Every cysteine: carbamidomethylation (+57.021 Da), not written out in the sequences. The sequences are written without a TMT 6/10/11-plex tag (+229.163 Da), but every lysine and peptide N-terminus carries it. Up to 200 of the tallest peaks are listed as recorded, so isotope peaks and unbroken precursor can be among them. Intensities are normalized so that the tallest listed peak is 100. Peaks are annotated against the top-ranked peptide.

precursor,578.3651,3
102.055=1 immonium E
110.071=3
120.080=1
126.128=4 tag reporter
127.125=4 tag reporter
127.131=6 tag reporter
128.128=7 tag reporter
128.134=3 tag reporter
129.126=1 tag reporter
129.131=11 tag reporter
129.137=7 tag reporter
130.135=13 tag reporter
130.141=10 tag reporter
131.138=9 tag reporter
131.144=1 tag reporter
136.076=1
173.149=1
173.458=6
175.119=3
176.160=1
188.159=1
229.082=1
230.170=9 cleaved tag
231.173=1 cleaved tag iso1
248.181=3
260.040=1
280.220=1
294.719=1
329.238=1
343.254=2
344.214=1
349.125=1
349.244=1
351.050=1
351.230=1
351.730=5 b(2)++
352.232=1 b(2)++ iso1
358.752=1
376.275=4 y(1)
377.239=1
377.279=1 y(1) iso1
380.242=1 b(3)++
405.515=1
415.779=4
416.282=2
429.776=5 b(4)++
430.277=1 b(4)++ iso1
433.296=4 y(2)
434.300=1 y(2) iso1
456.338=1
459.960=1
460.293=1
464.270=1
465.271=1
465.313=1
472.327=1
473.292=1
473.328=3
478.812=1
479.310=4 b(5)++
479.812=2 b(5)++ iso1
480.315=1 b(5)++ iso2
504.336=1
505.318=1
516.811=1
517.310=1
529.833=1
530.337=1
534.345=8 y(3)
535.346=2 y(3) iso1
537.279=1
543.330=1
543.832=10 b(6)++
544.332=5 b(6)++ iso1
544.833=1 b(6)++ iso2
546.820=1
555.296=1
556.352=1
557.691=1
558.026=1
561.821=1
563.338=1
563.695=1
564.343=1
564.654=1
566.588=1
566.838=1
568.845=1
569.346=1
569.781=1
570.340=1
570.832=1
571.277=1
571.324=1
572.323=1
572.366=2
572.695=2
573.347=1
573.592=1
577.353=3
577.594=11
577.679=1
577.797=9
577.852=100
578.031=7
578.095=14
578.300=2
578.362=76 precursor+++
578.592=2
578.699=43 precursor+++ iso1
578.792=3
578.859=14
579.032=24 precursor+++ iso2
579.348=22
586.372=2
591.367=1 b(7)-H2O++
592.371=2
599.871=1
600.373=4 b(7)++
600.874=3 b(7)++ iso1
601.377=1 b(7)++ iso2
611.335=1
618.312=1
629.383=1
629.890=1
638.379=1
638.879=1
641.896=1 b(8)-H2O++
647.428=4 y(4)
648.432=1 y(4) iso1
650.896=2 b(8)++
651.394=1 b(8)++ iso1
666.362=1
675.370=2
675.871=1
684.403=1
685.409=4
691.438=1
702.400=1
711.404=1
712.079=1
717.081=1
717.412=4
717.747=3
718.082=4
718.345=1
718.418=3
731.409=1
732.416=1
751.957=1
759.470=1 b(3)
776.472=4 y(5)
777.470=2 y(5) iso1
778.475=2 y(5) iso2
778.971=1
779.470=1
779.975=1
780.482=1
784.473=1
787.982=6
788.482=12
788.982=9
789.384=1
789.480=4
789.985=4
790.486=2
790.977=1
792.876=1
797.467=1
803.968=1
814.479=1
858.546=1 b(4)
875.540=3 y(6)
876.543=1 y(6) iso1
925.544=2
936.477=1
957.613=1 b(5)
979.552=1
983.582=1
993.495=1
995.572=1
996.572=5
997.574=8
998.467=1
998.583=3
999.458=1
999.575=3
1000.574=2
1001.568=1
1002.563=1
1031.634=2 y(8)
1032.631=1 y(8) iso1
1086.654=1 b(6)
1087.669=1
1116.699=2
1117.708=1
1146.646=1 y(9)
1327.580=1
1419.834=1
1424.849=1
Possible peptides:
* KDGVVEITGK | 99%
Intensity explained: 46%; Bonds covered: 9 of 9; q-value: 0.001; From protein: Heat shock protein beta-1 (HSPB1, P04792); Protein positions: 114-123; Termini: one end was not made by the enzyme

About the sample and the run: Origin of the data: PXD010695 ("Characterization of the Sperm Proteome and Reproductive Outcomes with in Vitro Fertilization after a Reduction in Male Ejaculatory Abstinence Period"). Sample species: Homo sapiens. Sample conditions: material: sperm from semen; clinical group: normal. Proteins were cut into peptides with trypsin. Instrument: Orbitrap Fusion, HCD.